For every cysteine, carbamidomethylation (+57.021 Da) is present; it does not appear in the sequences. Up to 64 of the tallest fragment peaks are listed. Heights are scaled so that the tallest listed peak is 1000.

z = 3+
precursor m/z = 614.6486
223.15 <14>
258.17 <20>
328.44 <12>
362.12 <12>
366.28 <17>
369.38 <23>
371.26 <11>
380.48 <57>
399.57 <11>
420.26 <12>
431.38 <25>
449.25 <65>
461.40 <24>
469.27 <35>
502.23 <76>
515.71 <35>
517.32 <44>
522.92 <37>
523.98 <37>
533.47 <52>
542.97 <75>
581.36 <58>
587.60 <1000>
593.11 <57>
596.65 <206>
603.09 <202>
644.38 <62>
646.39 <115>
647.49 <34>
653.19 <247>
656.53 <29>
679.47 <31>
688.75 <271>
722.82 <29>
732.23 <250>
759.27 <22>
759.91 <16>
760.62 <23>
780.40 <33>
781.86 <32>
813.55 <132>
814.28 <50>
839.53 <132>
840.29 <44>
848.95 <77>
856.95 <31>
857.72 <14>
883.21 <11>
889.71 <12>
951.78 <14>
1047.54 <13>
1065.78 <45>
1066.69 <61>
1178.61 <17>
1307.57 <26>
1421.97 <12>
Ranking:
- ESYSALM[Oxidation]RELELKEK	99%
Calculated monoisotopic mass: 1840.9241 Da
Error: -0.1 ppm
Cleavages seen: 10 of 14
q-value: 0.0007
Taxon: Homo sapiens
Residues the ladder does not order: R8-E9, L12-K15
Peak labels: y_4 (517.32) | y_5 (646.39) | y_6²⁺ (380.48) | y_8²⁺ (522.92) | y_9²⁺ (596.65) | y_10²⁺ (653.19) | y_11²⁺ (688.75) | y_12²⁺ (732.23) | y_13²⁺ (813.55) | y_14²⁺ (856.95) | y_9-H2O²⁺ (587.60) | y_11-H2O²⁺ (679.47) | b_4-H2O (449.25) | b_7-H2O (780.40) | b_9-H2O²⁺ (533.47) | b_11-H2O (1307.57) | b_14-H2O²⁺ (839.53) | y_5+i (647.49)

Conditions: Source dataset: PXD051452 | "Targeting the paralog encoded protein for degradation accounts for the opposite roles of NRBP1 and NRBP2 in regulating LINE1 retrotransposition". This sample is of Homo sapiens origin. Conditions of this sample: strain: MCF-7; material: cells; extract: immunoprecipitate, in-gel trypsin digest. Proteolytic enzyme: trypsin. Fragments were measured at unit resolution, so match them within 0.5 m/z.